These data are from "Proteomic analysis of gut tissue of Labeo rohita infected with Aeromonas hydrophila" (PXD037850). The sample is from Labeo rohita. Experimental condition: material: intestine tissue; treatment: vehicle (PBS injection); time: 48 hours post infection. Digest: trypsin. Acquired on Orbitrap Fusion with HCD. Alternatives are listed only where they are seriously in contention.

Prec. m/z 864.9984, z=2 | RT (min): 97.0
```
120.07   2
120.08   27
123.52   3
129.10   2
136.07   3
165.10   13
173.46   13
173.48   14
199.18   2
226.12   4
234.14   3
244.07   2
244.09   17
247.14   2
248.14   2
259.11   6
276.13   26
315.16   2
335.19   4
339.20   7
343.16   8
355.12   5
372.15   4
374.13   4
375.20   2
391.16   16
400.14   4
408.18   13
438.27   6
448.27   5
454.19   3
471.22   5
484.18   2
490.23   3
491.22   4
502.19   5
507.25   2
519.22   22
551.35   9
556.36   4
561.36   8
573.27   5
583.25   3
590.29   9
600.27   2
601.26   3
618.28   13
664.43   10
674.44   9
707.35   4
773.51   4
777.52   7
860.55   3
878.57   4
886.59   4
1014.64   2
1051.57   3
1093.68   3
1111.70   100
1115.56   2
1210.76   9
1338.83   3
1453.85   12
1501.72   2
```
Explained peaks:
m/z 234.14: y2
m/z 335.19: y3
m/z 448.27: y4
m/z 561.36: y5
m/z 674.44: y6
m/z 773.51: y7
m/z 886.59: y8
m/z 1014.64: y9
m/z 1111.70: y10
m/z 556.36: y10++
m/z 1210.76: y11
m/z 1338.83: y12
m/z 1453.85: y13
m/z 276.13: b2
m/z 391.16: b3
m/z 519.22: b4
m/z 618.28: b5
m/z 129.10: y1-H2O
m/z 1093.68: y10-H2O
m/z 259.11: b2-NH3
m/z 374.13: b3-NH3
m/z 502.19: b4-NH3
m/z 600.27: b5-H2O
m/z 601.26: b5-NH3
m/z 248.14: a2
m/z 491.22: a4
m/z 590.29: a5
m/z 226.12: int(PQ)
m/z 244.09: int(QD)
m/z 339.20: int(PQL)
m/z 343.16: int(DQV)
m/z 372.15: int(QDQ)
m/z 438.27: int(VPQL)
m/z 471.22: int(QDQV)
m/z 551.35: int(PQLVL)
m/z 664.43: int(PQLVLL)
m/z 120.08: imm F
Leading candidate: FQDQVPQLVLLLTSK
ID confidence: 99%
Elemental formula: C80H133N19O23
Intensity explained: 76%
Backbone bonds with an ion: 12 of 14
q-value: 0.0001
Species: Labeo rohita
Measured neutral mass: 1727.982 Da